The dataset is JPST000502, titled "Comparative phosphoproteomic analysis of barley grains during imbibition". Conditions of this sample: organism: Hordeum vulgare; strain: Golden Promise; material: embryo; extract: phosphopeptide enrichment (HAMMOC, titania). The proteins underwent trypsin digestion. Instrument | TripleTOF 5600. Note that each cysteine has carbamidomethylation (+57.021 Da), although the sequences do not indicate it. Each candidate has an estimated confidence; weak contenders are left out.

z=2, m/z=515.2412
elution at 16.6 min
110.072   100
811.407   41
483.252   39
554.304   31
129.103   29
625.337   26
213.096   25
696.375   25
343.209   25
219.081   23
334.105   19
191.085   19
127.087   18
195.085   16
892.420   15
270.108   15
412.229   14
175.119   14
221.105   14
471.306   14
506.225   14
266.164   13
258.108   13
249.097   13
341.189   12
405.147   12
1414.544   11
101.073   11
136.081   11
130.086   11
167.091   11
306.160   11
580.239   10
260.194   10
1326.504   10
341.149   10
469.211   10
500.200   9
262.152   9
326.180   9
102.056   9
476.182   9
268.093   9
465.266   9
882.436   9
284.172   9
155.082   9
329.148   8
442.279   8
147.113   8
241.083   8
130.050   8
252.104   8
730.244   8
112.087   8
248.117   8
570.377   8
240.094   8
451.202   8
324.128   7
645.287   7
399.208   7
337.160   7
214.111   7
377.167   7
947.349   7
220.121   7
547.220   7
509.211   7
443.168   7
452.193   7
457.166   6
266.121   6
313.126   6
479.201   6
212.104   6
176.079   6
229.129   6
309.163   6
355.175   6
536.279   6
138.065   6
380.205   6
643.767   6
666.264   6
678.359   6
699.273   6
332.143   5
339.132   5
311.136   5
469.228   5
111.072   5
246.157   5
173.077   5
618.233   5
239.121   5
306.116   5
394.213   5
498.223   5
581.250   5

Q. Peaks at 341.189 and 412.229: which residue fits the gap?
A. The spacing comes out at 71.040. That corresponds to alanine (A), residue mass 71.037.

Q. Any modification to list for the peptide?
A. Yes. To report: oxidation on M1.

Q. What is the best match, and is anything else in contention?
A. M[Oxidation]ADAAAAAGHK (confidence 99%)

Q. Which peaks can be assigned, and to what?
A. {"immonium H": 110.072, "y1-H2O": 129.103, "y1-NH3": 130.086, "y1": 147.113, "b2-CH4SO": 155.082, "a2": 191.085, "b2": 219.081, "internal-ADA": 258.108, "y2-H2O": 266.164, "b3-CH4SO": 270.108, "y2": 284.172, "a3": 306.116, "internal-ADAA": 329.148, "b3": 334.105, "internal-AAGH": 337.160, "y3": 341.189, "b4": 405.147, "y4": 412.229, "b5": 476.182, "b6": 547.220, "y6": 554.304, "y7": 625.337, "y8": 696.375, "y9": 811.407, "y10": 882.436}

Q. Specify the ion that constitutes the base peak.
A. The peak at m/z 110.072 is immonium H: the immonium ion of histidine.